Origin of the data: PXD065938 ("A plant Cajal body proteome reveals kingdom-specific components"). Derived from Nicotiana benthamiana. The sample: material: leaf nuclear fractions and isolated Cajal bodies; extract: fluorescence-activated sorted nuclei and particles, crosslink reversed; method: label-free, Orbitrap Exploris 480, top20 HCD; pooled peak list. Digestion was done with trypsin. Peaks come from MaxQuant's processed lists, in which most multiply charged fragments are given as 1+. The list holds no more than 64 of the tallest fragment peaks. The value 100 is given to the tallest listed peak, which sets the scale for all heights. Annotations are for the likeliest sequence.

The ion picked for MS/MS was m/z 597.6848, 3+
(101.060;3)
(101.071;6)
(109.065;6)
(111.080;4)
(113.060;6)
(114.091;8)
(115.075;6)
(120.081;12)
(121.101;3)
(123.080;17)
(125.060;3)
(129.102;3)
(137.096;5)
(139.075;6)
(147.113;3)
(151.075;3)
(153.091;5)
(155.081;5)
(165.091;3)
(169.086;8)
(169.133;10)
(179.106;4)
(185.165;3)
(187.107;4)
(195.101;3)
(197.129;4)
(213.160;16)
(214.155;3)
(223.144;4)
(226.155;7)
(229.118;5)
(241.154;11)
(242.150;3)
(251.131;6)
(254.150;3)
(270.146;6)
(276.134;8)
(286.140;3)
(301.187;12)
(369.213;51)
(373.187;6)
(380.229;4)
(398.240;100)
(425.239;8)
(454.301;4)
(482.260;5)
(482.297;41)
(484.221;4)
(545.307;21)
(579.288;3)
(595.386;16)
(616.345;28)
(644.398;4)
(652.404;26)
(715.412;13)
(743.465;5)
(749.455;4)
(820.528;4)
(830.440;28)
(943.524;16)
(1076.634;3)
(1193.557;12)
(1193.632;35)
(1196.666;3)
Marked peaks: immonium Q = 101.071; a1 = 114.091; immonium F = 120.081; y1-H2O = 129.102; y1 = 147.113; int. GP = 155.081; int. PV-CO = 169.133; y2-NH3 = 187.107; int. PV = 197.129; a2 = 213.160; int. QI-CO = 214.155; b2-H2O = 223.144; int. LD = 229.118; b2 = 241.154; int. QI = 242.150; int. GPV = 254.150; int. DVA = 286.140; y3 = 301.187; b3 = 369.213; y4-H2O = 380.229; y4 = 398.240; int. PVLD = 425.239; a4 = 454.301; b4 = 482.297; y5 = 545.307; b5 = 595.386; y6 = 616.345; b6 = 652.404; y7 = 715.412; b7 = 749.455; y8 = 830.440; y9 = 943.524; b10 = 1076.634; y12 = 1196.666
Hits:
#1 [+42.0106]-VVQIIGPVLDVAFPPGK	0.90
PTMs: acetylation on the N-terminus
Calculated mass: 1790.0342 Da
Error: -0.9 ppm
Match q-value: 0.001
Precursor neutral mass: 1790.033 Da
Residues the ladder does not order: V1-V2, P15-G16